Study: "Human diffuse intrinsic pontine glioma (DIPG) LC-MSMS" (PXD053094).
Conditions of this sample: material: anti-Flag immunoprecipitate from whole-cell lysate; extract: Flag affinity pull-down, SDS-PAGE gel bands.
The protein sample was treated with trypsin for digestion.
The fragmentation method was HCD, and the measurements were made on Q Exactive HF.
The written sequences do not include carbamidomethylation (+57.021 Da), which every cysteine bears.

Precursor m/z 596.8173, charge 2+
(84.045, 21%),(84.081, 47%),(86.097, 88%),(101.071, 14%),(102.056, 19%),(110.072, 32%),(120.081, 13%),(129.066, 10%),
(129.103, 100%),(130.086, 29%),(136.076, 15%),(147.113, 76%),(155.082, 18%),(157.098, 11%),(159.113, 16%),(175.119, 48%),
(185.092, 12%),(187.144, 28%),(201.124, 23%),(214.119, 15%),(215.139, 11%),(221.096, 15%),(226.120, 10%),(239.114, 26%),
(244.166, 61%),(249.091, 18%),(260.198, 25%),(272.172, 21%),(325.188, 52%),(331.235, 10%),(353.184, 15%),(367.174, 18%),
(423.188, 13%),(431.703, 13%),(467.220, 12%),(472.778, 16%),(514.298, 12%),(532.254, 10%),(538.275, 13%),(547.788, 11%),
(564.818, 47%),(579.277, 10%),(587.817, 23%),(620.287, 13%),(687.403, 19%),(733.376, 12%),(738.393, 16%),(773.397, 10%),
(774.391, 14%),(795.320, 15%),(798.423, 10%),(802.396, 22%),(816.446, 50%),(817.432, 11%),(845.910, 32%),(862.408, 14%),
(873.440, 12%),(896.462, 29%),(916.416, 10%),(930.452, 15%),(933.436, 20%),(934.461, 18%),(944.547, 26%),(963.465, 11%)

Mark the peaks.
147.113 = y1, 260.198 = y2, 331.235 = y3, 687.403 = y6, 816.446 = y7, 944.547 = y8, 472.778 = y8^2+, 249.091 = b2, 862.408 = b7, 431.703 = b7^2+, 933.436 = b8, 467.220 = b8^2+, 129.103 = y1-18, 130.086 = y1-17, 514.298 = y9-18^2+, 185.092 = b2-64, 423.188 = b7-17^2+, 916.416 = b8-17, 221.096 = a2, 564.818 = precursor-64^2+, 587.817 = precursor-18^2+, 84.045 = imm(E-18), 84.081 = imm(K-17), 86.097 = imm(L/I), 102.056 = imm(E)

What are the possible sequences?
M[+15.9949]TKEELNALK
Est. probability: 0.99

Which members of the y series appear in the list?
y1, y2, y3, y6, y7 and y8.

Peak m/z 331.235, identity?
Identity of m/z 331.235: y3 - the last 3 residues (ALK), charge 1+.

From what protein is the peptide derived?
Leucine-rich repeat flightless-interacting protein 1 (LRRFIP1, Q32MZ4), residues 280 to 289.

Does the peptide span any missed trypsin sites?
The sequence shows 1: after K3.